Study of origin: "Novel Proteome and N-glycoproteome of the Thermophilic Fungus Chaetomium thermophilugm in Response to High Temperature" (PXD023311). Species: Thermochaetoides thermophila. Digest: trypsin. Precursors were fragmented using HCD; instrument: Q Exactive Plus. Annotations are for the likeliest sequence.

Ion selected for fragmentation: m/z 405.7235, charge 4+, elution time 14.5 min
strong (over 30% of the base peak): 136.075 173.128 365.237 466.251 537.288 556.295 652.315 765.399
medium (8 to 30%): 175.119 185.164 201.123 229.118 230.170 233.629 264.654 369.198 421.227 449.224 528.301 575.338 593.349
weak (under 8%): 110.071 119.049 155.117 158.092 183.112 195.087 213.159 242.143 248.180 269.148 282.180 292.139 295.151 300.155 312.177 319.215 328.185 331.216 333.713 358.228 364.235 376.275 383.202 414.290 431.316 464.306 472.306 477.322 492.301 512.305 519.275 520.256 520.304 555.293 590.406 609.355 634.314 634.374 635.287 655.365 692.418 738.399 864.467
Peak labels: y(1) (175.12) | y(2) (312.18) | y(3) (369.20) | y(4) (466.25) | y(4)++ (233.63) | y(5) (537.29) | y(5)++ (269.15) | y(6) (652.32) | y(7) (765.40) | y(7)++ (383.20) | y(8) (864.47) | b(2) (556.30) | b(3) (655.37) | y(1)-NH3 (158.09) | y(2)-NH3 (295.15) | y(4)-NH3 (449.22) | y(6)-NH3 (635.29) | b(4)-H2O (738.40) | a(1) (365.24) | a(2) (528.30) | internal VT-CO (173.13) | internal VT-H2O (183.11) | internal VI-CO (185.16) | internal GH (195.09) | internal VT (201.12) | internal VI (213.16) | internal ID (229.12) | internal PGH (292.14) | internal IDA (300.16) | internal VID (328.19) | immonium H (110.07) | immonium Y (136.08) | intact tag (230.17)
Candidate: [TMT6plex]-YYVTVIDAPGHR (very strong)
PTMs: a TMT 6/10/11-plex tag on the N-terminus
Formula: C72[13C]4H115N18[15N]O20
Intensity explained: 83%
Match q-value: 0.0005
Protein match: Elongation factor 1-alpha (CTHT_0012210, G0S136)
Taxon: Chaetomium thermophilum
Observed mass: 1618.865 Da
Stretches of unproven order: Y1-Y2